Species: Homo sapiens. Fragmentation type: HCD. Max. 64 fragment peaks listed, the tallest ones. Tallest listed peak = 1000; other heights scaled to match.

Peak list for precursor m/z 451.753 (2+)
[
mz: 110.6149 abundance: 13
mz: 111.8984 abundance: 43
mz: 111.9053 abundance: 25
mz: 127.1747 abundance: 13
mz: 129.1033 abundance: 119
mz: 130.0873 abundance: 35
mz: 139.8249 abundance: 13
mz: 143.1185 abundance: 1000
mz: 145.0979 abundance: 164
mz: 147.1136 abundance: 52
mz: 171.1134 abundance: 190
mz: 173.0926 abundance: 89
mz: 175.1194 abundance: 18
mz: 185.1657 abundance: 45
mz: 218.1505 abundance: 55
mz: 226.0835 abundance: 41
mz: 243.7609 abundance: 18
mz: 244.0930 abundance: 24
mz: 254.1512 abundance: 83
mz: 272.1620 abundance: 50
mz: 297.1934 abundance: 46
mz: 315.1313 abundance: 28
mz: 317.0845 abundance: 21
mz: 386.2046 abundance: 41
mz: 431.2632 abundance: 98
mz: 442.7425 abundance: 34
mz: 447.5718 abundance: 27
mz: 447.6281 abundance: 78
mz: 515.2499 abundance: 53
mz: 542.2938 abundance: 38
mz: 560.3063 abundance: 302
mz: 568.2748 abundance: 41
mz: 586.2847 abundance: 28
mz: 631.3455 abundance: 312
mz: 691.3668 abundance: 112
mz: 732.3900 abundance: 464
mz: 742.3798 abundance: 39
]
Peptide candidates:
* GITAENVAK 99%
Modified residues: none
Elemental formula: C38H67N11O14
Matched intensity: 84%
Bond coverage: 7 of 8
Organism: Homo sapiens
Residues whose order the peaks leave open: G1-I2
Interpreted peaks:
[
mz: 110.6149 abundance: 13 label: n/a
mz: 111.8984 abundance: 43 label: n/a
mz: 111.9053 abundance: 25 label: n/a
mz: 127.1747 abundance: 13 label: n/a
mz: 129.1033 abundance: 119 label: y(1)-H2O
mz: 130.0873 abundance: 35 label: y(1)-NH3
mz: 139.8249 abundance: 13 label: n/a
mz: 143.1185 abundance: 1000 label: a(2)
mz: 145.0979 abundance: 164 label: int TA-CO
mz: 147.1136 abundance: 52 label: y(1)
mz: 171.1134 abundance: 190 label: b(2)
mz: 173.0926 abundance: 89 label: int TA
mz: 175.1194 abundance: 18 label: n/a
mz: 185.1657 abundance: 45 label: n/a
mz: 218.1505 abundance: 55 label: y(2)
mz: 226.0835 abundance: 41 label: int EN-H2O
mz: 243.7609 abundance: 18 label: n/a
mz: 244.0930 abundance: 24 label: int EN
mz: 254.1512 abundance: 83 label: b(3)-H2O
mz: 272.1620 abundance: 50 label: b(3)
mz: 297.1934 abundance: 46 label: n/a
mz: 315.1313 abundance: 28 label: int AEN
mz: 317.0845 abundance: 21 label: n/a
mz: 386.2046 abundance: 41 label: n/a
mz: 431.2632 abundance: 98 label: y(4)
mz: 442.7425 abundance: 34 label: prec-H2O++
mz: 447.5718 abundance: 27 label: n/a
mz: 447.6281 abundance: 78 label: n/a
mz: 515.2499 abundance: 53 label: n/a
mz: 542.2938 abundance: 38 label: y(5)-H2O
mz: 560.3063 abundance: 302 label: y(5)
mz: 568.2748 abundance: 41 label: b(6)-H2O
mz: 586.2847 abundance: 28 label: b(6)
mz: 631.3455 abundance: 312 label: y(6)
mz: 691.3668 abundance: 112 label: n/a
mz: 732.3900 abundance: 464 label: y(7)
mz: 742.3798 abundance: 39 label: n/a
]